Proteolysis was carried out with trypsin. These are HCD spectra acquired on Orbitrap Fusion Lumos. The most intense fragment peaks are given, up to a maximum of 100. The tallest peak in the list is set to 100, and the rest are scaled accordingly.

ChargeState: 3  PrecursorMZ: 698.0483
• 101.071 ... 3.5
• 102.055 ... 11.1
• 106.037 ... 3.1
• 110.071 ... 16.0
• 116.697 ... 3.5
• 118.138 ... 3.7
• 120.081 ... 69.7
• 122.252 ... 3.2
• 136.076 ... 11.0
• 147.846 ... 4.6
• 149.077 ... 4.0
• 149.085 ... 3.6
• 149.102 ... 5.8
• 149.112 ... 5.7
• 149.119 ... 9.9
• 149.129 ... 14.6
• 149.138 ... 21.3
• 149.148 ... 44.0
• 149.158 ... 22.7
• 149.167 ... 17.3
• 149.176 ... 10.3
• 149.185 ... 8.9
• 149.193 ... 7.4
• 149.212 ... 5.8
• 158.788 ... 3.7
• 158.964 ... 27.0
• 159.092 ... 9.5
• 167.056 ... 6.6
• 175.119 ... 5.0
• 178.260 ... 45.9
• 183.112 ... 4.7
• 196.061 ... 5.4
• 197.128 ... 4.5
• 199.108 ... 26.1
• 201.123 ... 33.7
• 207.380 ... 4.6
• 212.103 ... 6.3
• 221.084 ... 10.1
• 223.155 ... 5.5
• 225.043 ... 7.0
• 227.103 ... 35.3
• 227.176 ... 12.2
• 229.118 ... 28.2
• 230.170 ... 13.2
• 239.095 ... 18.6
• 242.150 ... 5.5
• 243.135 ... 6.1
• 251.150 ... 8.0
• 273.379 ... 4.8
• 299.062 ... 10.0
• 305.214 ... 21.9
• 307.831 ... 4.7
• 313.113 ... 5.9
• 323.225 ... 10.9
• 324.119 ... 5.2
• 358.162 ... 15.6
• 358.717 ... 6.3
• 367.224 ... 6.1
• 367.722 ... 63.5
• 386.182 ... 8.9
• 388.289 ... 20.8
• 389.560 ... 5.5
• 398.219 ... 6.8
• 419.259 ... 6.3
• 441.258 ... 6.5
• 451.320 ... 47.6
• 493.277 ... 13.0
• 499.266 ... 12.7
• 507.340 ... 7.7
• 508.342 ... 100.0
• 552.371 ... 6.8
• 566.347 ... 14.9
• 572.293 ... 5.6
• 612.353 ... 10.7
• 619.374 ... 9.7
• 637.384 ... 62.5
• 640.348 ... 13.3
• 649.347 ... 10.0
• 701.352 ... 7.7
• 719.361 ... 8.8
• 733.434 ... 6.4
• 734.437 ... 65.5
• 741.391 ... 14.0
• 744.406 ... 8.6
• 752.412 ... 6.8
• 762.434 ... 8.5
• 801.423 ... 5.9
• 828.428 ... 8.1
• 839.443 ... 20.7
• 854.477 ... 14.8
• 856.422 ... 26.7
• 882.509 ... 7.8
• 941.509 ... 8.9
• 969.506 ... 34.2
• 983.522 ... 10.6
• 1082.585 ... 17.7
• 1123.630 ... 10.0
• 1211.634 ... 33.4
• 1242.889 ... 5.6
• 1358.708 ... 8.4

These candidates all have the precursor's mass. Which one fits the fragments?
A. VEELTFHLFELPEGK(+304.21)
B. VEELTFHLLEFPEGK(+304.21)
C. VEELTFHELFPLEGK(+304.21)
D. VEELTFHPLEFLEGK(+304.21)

B: VEELTFHLLEFPEGK(+304.21).

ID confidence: 0.99
Peak annotations: y1 at 451.32 | y2 at 508.34 | y3 at 637.38 | y4 at 734.44 | y4++ at 367.72 | y5++ at 441.26 | y7 at 1123.63 | b2 at 229.12 | b3 at 358.16 | b5 at 572.29 | b6 at 719.36 | b7 at 856.42 | b8 at 969.51 | b9 at 1082.59 | b10 at 1211.63 | b11 at 1358.71 | y3-H2O at 619.37 | y4-H2O++ at 358.72 | y10-NH3++ at 752.41 | b6-H2O at 701.35 | a2 at 201.12 | a7 at 828.43 | a8 at 941.51 | int(PE-CO) at 199.11 | int(HL-CO) at 223.16 | int(PE) at 227.10 | int(LL) at 227.18 | int(EL) at 243.14 | int(HL) at 251.15 | int(TFH) at 386.18 | int(FHL) at 398.22 | int(HLLE) at 493.28 | int(LTFH) at 499.27 | imm. E at 102.06 | imm. H at 110.07 | imm. F at 120.08 | intact tag at 305.21